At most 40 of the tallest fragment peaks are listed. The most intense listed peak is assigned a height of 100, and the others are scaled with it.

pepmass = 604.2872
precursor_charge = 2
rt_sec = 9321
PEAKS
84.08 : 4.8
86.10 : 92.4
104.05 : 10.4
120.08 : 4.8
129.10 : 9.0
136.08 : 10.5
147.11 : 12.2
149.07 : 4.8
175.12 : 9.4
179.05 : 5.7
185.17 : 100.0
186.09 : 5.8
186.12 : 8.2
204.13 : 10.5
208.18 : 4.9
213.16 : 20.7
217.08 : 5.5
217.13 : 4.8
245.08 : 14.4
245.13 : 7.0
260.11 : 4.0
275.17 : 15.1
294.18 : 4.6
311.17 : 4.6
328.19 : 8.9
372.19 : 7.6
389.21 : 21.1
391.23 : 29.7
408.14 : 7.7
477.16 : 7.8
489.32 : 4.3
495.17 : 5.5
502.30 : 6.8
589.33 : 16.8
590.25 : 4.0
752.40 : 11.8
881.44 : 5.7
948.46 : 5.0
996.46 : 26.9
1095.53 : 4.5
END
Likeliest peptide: MQAQAMLEGTK
Posterior probability: 0.45
Alternative assignments: -
What each peak is: 147.11: y1, 260.11: b2, 129.10: y1-H2O, 84.08: imm. K-NH3, 86.10: imm. L/I, 104.05: imm. M
Looks chimeric with: LVDEYSLNAGK, 2+, precursor 604.81. Ions: 204.13: y2, 213.16: b2, 275.17: y3, 328.19: b3, 389.21: y4, 502.30: y5, 589.33: y6, 752.40: y7, 881.44: y8, 996.46: y9, 1095.53: y10

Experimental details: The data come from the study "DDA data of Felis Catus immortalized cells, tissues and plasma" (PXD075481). Sample species: Felis catus. Recorded for this sample: material: brain tissue; health: healthy. Protease: trypsin. Acquisition details: instrument Q Exactive HF, fragmentation HCD.